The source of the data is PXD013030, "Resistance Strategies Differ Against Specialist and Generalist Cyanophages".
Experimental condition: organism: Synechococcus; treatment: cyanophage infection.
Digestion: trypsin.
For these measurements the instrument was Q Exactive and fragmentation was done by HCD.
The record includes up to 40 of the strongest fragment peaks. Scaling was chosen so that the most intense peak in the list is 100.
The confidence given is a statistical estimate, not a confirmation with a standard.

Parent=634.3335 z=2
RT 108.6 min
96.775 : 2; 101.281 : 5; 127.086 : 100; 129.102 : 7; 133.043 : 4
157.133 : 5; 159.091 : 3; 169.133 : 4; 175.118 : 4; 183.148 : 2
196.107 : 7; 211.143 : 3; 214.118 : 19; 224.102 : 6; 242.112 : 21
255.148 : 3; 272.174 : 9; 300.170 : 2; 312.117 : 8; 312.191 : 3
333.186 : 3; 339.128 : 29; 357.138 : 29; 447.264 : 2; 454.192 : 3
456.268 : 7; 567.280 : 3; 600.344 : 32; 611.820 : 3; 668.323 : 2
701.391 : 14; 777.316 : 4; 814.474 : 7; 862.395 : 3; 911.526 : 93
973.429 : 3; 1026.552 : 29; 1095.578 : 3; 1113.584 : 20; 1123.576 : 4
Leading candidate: [+57.0215]-PSDPLTPAVSAR
P(correct): 75%
Also possible: something unlisted, probability 25%
Identified fragments:
96.775 : 2 <unassigned>; 101.281 : 5 <unassigned>; 127.086 : 100 <a1>; 129.102 : 7 <unassigned>; 133.043 : 4 <unassigned>
157.133 : 5 <unassigned>; 159.091 : 3 <unassigned>; 169.133 : 4 <unassigned>; 175.118 : 4 <y1>; 183.148 : 2 <internal PL-CO>
196.107 : 7 <unassigned>; 211.143 : 3 <internal PL>; 214.118 : 19 <a2>; 224.102 : 6 <b2-H2O>; 242.112 : 21 <b2>
255.148 : 3 <unassigned>; 272.174 : 9 <unassigned>; 300.170 : 2 <unassigned>; 312.117 : 8 <unassigned>; 312.191 : 3 <internal PLT>
333.186 : 3 <y3>; 339.128 : 29 <b3-H2O>; 357.138 : 29 <b3>; 447.264 : 2 <y9-H2O^2+>; 454.192 : 3 <b4>
456.268 : 7 <y9^2+>; 567.280 : 3 <b5>; 600.344 : 32 <y6>; 611.820 : 3 <unassigned>; 668.323 : 2 <b6>
701.391 : 14 <y7>; 777.316 : 4 <unassigned>; 814.474 : 7 <y8>; 862.395 : 3 <unassigned>; 911.526 : 93 <y9>
973.429 : 3 <unassigned>; 1026.552 : 29 <y10>; 1095.578 : 3 <y11-H2O>; 1113.584 : 20 <y11>; 1123.576 : 4 <unassigned>